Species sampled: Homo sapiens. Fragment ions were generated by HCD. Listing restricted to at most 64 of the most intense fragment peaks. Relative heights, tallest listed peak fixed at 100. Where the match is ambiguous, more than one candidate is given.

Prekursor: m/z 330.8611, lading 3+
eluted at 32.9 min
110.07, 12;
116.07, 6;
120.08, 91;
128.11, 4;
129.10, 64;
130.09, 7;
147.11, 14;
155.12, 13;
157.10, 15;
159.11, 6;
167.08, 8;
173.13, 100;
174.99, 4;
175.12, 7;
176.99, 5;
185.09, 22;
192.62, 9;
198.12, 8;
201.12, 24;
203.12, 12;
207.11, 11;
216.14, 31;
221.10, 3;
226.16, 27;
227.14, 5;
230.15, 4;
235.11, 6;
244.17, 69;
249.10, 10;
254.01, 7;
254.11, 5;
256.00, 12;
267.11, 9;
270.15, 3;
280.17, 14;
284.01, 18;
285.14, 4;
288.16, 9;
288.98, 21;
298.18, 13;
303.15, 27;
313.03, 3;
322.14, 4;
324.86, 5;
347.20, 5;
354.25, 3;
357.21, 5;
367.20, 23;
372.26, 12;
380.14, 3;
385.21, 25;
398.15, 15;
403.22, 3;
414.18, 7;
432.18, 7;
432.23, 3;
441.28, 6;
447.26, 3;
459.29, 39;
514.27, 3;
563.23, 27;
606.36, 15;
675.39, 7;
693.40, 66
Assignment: PSISFSKPK
Probability: 0.99
Other candidates: n/a
Mods: none | Explained intensity: 75% | Bond coverage: 8 of 8 | Protein's organism: Homo sapiens
Identified fragments:
imm(F) 120.08
y1-H2O 129.10
y1-NH3 130.09
y1 147.11
a2 157.10
b2-H2O 167.08
int(SI-CO) 173.13
b2 185.09
int(SK-H2O) 198.12
int(SI) 201.12
int(SF-CO) 207.11
int(SK) 216.14
y2-H2O 226.16
y2-NH3 227.14
y4^2 230.15
int(SF) 235.11
y2 244.17
int(SIS-H2O) 270.15
b3-H2O 280.17
int(SIS) 288.16
b3 298.18
int(SFS) 322.14
precursor-H2O^3 324.86
y6^2 347.20
y3-H2O 354.25
a4 357.21
b4-H2O 367.20
y3 372.26
b4 385.21
y4-H2O 441.28
y8^2 447.26
y4 459.29
b5-H2O 514.27
y5 606.36
y6-H2O 675.39
y6 693.40